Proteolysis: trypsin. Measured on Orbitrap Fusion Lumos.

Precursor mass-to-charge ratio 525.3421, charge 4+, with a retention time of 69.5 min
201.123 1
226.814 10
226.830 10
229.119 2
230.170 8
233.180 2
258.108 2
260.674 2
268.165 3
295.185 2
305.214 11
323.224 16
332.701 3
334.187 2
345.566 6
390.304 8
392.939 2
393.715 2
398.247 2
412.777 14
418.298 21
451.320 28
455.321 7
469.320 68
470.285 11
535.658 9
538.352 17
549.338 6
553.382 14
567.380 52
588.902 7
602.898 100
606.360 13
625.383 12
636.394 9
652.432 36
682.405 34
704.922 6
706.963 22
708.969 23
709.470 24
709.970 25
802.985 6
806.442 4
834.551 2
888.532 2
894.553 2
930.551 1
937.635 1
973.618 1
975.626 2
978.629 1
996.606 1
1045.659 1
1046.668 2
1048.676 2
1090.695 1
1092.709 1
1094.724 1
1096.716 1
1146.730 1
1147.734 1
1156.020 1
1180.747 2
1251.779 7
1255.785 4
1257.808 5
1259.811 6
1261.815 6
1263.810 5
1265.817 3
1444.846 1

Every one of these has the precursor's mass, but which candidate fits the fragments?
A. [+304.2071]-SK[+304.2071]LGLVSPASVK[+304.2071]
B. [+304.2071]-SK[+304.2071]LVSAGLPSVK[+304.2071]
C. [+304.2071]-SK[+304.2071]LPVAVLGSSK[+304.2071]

It's C: [+304.2071]-SK[+304.2071]LPVAVLGSSK[+304.2071]. b and y ions matched in the spectrum: 4 for A, 6 for B and 13 for C.

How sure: 0.99
Peak annotations: 602.898 -> b6^2, 469.320 -> b3^2, 567.380 -> b5^2, 652.432 -> b7^2, 682.405 -> y4, 451.320 -> y1, 709.970 -> b8^2 13C2, 709.470 -> b8^2 13C, 708.969 -> b8^2, 538.352 -> y2, 412.777 -> b2^2, 625.383 -> y3, 305.214 -> whole tag, 332.701 -> y4-H2O^2, 268.165 -> internal-PVA, 260.674 -> y2-H2O^2, 894.553 -> y6, 398.247 -> y5^2, 937.635 -> b3